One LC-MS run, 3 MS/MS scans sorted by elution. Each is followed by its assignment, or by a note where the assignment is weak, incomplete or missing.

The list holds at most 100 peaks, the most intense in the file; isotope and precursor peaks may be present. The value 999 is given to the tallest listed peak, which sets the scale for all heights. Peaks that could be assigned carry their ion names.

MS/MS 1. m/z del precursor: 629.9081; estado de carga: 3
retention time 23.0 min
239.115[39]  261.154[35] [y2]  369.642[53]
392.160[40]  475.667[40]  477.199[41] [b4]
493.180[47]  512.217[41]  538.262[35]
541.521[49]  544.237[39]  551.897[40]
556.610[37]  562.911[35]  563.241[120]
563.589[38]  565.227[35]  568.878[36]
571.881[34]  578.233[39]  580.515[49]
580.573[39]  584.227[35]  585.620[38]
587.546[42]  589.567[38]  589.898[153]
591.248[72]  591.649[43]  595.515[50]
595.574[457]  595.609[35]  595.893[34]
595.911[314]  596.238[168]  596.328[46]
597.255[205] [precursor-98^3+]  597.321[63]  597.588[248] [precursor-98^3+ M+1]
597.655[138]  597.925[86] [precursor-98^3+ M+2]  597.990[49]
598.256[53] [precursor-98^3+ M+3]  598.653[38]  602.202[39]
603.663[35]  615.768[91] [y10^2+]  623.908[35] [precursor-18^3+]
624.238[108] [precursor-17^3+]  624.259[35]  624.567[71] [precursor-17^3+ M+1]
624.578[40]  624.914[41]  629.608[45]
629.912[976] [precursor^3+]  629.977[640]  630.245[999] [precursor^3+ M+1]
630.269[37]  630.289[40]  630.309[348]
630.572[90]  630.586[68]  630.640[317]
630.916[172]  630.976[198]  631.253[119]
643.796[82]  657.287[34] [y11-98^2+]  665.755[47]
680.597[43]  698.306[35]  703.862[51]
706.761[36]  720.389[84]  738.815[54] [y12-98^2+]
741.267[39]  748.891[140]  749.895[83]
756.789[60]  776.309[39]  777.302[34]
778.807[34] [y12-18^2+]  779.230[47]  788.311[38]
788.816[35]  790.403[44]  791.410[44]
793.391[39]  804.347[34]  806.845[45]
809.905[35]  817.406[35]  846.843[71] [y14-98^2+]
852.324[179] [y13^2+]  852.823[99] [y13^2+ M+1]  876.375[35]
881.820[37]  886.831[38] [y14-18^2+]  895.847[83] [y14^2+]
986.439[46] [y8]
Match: PSEYT(ph)DEEDTKDHNK (moderate); else PSEYTDEEDT(ph)KDHNK (very weak)
Source protein: Membrane-associated progesterone receptor component 2 (PGRMC2, O15173)
Residues: 207-221

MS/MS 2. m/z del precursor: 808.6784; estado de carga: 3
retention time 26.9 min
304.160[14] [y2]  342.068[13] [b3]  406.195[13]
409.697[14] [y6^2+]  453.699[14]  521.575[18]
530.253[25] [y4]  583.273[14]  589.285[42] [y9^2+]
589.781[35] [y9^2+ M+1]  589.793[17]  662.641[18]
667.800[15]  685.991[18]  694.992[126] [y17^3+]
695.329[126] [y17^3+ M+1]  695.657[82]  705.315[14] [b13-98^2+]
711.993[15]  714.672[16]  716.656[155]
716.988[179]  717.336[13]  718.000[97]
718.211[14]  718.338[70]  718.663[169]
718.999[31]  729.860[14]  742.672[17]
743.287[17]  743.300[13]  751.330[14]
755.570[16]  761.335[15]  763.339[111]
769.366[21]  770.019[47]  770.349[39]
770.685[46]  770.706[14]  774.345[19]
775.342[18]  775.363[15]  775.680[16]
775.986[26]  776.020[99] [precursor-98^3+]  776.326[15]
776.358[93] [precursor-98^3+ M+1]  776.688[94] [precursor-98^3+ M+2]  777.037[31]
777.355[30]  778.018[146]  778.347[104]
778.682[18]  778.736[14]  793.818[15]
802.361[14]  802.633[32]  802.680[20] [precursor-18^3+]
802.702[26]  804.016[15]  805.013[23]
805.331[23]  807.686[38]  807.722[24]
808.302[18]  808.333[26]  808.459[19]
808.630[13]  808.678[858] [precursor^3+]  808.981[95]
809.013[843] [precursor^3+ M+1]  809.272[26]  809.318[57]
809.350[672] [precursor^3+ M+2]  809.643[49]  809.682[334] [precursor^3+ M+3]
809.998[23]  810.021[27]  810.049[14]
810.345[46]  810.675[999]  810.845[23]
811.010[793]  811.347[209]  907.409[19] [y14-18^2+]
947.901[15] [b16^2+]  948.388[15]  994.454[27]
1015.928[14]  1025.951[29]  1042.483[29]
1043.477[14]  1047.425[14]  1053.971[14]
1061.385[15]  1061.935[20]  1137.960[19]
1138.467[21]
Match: SSS(ph)PPGPYHQEPYVC(cam)KPEER (very weak); else S(ph)SSPPGPYHQEPYVC(cam)KPEER (very weak); else SS(ph)SPPGPYHQEPYVC(cam)KPEER (very weak)

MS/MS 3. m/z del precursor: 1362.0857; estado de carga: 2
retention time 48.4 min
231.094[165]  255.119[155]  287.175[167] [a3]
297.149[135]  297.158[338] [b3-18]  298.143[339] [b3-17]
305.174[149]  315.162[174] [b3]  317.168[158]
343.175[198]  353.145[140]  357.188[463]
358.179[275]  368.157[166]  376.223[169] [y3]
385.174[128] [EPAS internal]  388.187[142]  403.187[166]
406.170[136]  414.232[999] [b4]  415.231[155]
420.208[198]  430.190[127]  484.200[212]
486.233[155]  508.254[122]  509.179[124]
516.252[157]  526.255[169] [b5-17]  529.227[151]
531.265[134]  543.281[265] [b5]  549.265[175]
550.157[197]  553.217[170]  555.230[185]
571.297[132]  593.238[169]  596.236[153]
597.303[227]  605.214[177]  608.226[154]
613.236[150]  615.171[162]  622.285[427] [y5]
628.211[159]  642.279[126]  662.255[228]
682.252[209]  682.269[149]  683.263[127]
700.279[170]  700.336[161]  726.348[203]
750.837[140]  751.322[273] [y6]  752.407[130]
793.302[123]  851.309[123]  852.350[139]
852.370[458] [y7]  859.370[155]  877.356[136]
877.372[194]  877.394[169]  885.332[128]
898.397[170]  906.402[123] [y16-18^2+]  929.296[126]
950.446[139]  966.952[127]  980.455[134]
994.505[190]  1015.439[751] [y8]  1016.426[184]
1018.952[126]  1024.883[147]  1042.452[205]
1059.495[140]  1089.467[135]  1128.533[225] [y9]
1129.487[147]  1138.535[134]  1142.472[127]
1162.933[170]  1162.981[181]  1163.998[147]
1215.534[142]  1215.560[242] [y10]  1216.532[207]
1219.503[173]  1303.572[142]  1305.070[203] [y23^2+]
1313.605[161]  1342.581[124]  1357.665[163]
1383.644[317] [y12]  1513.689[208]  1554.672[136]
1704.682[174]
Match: NSLVESS(ph)PSTEEPASLYTEDMTQK (moderate); else NSLVESSPS(ph)TEEPASLYTEDMTQK (very weak); else NSLVESSPST(ph)EEPASLYTEDMTQK (very weak); else NSLVES(ph)SPSTEEPASLYTEDMTQK (very weak)
Source protein: Protein prune homolog 2 (PRUNE2, Q8WUY3)
Residues: 614-637

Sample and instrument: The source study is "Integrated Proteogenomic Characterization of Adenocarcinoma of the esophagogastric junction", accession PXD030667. Sample source (organism): Homo sapiens. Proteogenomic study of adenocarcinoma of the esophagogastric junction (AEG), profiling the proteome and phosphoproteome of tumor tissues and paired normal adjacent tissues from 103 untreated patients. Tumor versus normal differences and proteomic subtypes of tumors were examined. Protease used: trypsin. Acquisition instrument: autoflex.